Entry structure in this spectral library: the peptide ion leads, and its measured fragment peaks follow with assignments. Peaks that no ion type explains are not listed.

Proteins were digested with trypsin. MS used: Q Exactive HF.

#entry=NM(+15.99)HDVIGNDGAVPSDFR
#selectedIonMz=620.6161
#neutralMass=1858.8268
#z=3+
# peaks
120.081 <38.87> (imm(F));
158.092 <6.83> (y1-NH3);
175.119 <42.02> (y1);
228.133 <5.31> (internal-GAV);
244.094 <5.73> (internal-DGA);
287.098 <6.96> (internal-GND);
300.118 <7.39> (internal-PSD);
305.160 <6.72> (y2-NH3);
311.152 <10.30> (y5^2+);
322.187 <100.00> (y2);
437.212 <6.70> (y3);
514.170 <13.01> (b4);
524.246 <14.67> (y4);
585.245 <5.69> (a5);
604.271 <8.54> (y5-NH3);
613.240 <25.05> (b5);
662.325 <5.34> (b6-CH4SO);
720.367 <10.65> (y6);
726.329 <10.65> (b6);
791.405 <6.76> (y7);
848.421 <9.19> (y8)
Confidence: firm